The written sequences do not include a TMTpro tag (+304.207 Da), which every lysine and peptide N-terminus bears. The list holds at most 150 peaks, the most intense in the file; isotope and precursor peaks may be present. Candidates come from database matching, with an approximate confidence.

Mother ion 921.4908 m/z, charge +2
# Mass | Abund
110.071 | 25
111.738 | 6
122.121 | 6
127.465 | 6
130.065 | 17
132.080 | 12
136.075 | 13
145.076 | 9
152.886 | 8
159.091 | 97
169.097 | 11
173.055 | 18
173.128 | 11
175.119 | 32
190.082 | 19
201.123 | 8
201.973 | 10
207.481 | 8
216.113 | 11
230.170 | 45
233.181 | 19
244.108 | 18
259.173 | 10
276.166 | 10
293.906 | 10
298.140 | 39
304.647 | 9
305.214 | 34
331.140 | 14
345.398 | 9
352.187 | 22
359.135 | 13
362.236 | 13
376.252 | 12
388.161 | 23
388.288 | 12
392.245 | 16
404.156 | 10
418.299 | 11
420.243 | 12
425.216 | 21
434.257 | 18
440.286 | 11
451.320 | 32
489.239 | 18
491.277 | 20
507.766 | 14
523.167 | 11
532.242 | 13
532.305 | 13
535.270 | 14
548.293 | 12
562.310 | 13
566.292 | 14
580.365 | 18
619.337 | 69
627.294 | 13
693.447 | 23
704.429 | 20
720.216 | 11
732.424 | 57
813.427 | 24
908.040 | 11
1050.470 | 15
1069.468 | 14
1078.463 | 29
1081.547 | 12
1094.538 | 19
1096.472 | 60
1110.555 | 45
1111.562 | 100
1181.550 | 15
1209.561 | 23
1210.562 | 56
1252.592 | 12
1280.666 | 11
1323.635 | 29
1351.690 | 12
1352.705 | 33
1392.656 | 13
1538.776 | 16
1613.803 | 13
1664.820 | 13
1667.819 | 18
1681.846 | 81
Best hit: GEAGIPAEFSIW(kyn)TR, probability 0.85
Theoretical neutral mass: 1840.9644 Da | Explained intensity: 28% | Bond coverage: 8 of 13 | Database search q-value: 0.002 | Neutral mass: 1840.967 Da
Annotation: immonium W = 159.091, y(1) = 175.119, y(2) = 276.166, int. PAE = 298.140, cleaved tag = 305.214, b(1) = 362.236, b(2) = 491.277, int. PAEFS = 532.242, b(3) = 562.310, b(4) = 619.337, a(5) = 704.429, b(5) = 732.424, y(6) = 813.427, y(9) = 1110.555, y(11) = 1280.666, y(12) = 1351.690

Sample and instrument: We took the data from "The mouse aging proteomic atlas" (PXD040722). Sample organism: Mus musculus. Proteins were digested with trypsin. Mass spectrometer: Orbitrap Fusion Lumos.